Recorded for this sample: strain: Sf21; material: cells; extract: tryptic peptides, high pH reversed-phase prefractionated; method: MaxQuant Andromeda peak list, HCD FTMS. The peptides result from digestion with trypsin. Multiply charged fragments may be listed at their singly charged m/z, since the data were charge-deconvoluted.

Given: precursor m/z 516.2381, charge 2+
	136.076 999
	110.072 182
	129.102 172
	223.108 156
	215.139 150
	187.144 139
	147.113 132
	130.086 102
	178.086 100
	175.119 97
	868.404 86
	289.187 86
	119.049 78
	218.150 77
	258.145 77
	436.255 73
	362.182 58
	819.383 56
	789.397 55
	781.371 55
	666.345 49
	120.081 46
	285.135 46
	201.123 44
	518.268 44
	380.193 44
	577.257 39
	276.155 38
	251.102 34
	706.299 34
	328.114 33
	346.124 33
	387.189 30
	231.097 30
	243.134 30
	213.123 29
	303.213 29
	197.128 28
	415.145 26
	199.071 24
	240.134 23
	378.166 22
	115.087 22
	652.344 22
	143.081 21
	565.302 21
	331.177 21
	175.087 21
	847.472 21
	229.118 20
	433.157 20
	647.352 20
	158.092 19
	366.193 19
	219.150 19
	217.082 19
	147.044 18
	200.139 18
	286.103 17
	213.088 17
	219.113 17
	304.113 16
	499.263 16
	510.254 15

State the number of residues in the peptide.
Peptide length = 9 residues.

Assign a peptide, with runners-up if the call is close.
* YSDTEFAAK	firm, 99%

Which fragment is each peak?
136.076: immonium Y, 129.102: y1-18, 223.108: a2, 147.113: y1, 130.086: y1-17, 868.404: y8, 289.187: y3, 218.150: y2, 436.255: y4, 781.371: y7, 666.345: y6, 120.081: immonium F, 201.123: y2-17, 251.102: b2, 328.114: internal-DTE-18, 346.124: internal-DTE, 231.097: internal-TE, 199.071: internal-DT-18, 378.166: internal-TEF, 115.087: internal-AA-28, 143.081: internal-AA, 565.302: y5, 433.157: internal-SDTE, 217.082: internal-DT, 200.139: y2-18, 286.103: internal-SDT-18, 213.088: internal-TE-18, 219.113: internal-FA, 304.113: internal-SDT

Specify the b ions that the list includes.
b2.